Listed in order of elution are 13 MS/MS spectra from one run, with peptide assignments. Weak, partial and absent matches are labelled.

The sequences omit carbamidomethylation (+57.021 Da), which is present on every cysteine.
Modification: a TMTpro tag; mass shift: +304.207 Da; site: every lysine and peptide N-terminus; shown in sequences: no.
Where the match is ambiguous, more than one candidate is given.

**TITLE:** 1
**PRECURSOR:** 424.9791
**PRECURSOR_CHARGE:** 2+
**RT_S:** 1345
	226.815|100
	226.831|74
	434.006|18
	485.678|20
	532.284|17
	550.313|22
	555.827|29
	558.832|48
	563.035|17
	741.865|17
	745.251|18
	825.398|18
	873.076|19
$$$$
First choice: no reliable match
Neutral mass: 847.944 Da

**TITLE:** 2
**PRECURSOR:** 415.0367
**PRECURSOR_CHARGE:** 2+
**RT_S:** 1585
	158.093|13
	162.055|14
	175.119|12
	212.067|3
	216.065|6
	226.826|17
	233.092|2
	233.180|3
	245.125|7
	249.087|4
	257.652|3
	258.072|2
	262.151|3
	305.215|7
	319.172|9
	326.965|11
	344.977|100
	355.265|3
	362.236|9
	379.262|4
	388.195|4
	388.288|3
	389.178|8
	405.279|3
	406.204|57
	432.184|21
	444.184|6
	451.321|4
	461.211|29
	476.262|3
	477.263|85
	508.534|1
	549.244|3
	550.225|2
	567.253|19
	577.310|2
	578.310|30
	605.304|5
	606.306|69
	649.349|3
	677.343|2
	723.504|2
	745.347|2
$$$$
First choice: unidentified
Neutral mass: 828.059 Da

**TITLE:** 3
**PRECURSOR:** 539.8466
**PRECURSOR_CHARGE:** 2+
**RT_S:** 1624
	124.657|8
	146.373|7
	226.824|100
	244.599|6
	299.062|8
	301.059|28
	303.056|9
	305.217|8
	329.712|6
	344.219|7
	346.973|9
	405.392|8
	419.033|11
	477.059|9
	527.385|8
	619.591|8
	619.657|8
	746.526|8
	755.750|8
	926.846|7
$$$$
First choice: no confident match
Neutral mass: 1077.679 Da

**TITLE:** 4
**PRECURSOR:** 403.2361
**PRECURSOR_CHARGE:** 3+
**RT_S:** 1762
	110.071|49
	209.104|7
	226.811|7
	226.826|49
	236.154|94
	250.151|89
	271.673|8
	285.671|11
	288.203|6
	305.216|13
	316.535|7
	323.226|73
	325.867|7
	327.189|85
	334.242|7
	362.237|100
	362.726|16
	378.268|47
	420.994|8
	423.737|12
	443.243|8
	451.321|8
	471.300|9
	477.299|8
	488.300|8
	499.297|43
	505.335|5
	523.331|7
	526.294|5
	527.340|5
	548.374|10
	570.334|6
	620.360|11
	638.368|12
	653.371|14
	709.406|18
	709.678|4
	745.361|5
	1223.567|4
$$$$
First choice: unknown
Neutral mass: 1206.686 Da

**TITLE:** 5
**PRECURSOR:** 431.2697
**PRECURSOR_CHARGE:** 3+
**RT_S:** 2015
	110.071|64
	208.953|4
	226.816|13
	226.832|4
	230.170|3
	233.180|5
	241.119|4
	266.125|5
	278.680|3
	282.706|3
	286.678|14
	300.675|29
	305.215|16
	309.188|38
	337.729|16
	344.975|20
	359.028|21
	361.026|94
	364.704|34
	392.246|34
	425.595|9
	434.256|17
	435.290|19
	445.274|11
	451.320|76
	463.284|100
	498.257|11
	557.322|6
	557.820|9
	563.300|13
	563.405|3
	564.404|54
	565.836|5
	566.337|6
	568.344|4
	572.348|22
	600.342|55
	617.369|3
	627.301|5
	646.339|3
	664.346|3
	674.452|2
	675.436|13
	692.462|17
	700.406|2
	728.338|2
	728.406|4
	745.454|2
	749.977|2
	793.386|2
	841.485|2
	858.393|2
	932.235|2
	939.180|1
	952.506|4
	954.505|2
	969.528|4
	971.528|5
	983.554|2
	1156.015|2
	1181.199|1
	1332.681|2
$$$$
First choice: no confident match
Neutral mass: 1290.787 Da

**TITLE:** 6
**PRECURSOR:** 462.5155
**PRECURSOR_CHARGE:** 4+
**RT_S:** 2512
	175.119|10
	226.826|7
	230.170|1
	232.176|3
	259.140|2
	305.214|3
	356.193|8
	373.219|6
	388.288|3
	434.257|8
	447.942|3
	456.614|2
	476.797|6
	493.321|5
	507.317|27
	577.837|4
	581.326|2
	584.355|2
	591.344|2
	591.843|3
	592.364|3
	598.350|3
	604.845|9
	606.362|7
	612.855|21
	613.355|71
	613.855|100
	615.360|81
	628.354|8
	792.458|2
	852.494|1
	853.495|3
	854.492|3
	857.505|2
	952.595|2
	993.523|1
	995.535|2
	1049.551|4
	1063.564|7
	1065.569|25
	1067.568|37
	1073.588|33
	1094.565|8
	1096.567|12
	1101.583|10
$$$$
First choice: not identified
Neutral mass: 1846.033 Da

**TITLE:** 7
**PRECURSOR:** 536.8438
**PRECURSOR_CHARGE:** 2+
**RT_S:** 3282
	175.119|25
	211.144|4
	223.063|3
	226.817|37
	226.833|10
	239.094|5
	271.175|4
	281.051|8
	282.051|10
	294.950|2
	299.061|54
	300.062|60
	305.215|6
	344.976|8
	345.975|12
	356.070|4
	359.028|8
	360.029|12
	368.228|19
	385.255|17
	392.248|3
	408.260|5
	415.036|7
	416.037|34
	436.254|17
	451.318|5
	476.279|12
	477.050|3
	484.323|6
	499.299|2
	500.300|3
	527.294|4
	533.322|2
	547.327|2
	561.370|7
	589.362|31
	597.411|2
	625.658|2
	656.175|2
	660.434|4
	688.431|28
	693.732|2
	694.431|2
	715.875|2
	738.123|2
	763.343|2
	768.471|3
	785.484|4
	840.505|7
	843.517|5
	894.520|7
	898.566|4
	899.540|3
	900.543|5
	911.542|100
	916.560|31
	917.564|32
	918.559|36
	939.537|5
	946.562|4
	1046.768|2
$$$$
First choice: GNIVPLR [75%]
Neutral mass: 1071.673 Da
Annotated peaks: y1 = 175.119 | y2-NH3 = 271.175 | whole tag = 305.215 | y3-NH3 = 368.228 | y3 = 385.255 | b2 = 476.279 | y4 = 484.323 | a3 = 561.370 | b3 = 589.362 | y5 = 597.411 | a4 = 660.434 | b4 = 688.431 | b5 = 785.484 | b6 = 898.566

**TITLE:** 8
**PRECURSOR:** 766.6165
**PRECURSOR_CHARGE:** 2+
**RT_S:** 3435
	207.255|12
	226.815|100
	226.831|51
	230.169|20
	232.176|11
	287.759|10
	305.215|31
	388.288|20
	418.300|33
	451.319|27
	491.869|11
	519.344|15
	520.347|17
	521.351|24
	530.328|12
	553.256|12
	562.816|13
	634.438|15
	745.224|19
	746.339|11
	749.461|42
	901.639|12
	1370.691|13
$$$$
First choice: unknown
Neutral mass: 1531.218 Da

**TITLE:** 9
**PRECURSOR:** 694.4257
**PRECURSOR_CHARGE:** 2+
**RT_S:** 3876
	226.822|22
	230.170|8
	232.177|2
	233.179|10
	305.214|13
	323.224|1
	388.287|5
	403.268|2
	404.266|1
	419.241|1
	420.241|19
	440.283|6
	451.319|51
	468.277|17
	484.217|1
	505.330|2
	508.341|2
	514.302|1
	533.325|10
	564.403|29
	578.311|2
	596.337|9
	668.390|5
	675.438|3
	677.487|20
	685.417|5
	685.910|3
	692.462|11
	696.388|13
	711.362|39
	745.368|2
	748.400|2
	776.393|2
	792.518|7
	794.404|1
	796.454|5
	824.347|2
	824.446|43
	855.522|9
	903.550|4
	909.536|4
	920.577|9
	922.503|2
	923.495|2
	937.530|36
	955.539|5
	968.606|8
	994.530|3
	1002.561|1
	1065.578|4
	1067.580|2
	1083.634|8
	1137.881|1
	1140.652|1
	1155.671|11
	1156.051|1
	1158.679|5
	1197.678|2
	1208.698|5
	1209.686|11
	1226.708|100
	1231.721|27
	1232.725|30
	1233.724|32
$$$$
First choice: unknown
Neutral mass: 1386.837 Da

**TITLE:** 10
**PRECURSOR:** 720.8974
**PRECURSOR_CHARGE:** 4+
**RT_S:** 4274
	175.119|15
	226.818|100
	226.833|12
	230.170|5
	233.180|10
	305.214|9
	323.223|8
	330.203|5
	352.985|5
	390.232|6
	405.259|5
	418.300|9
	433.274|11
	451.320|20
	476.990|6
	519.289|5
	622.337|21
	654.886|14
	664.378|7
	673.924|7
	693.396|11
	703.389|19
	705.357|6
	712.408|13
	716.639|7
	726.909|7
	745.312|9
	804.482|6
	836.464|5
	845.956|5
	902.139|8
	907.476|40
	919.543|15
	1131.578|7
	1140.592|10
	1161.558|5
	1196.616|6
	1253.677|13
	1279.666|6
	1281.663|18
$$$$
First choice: no peptide assigned
Neutral mass: 2879.560 Da

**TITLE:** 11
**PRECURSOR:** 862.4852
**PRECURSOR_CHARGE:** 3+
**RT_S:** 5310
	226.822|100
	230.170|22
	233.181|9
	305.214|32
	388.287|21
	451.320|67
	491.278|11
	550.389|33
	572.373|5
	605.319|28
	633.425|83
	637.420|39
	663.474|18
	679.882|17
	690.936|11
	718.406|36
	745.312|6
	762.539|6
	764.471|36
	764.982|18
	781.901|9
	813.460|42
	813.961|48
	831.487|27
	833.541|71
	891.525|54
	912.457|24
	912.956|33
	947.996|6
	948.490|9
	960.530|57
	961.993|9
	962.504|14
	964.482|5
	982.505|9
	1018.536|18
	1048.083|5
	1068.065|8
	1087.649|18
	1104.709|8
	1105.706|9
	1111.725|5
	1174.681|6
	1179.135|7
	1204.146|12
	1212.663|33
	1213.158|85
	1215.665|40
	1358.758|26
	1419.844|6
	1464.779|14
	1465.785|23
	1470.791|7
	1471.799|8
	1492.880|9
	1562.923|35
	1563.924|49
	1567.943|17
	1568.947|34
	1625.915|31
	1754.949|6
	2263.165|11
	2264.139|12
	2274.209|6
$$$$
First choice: no peptide assigned
Neutral mass: 2584.434 Da

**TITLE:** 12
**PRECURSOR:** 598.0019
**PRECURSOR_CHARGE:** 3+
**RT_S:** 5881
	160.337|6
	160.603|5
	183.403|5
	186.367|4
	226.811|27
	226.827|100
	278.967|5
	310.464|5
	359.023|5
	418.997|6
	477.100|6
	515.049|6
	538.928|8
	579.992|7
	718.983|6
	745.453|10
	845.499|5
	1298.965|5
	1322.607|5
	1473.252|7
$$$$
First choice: unidentified
Neutral mass: 1790.984 Da

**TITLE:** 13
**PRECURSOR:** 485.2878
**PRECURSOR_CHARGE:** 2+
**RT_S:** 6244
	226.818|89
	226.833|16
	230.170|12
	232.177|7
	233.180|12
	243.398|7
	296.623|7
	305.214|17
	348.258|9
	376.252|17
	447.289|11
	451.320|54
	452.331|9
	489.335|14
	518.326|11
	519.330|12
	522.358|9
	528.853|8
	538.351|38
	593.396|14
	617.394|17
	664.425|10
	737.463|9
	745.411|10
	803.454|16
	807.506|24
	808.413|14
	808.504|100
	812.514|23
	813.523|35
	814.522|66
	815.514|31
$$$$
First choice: not identified
Neutral mass: 968.561 Da

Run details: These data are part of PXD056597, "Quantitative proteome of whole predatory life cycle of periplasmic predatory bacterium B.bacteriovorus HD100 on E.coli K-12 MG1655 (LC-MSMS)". This sample is of Bdellovibrio bacteriovorus HD100 origin. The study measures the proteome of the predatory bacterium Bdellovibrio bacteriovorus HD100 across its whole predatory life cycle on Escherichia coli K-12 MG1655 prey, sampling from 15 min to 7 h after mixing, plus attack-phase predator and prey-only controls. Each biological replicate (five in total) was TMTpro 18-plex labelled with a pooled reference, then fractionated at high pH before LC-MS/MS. Conditions of this sample: strain: HD100 and K-12 MG1655; material: cell pellet; genotype: wild type; medium: Ca/HEPES buffer. The protease here was trypsin. The spectra were recorded on Orbitrap Fusion Lumos.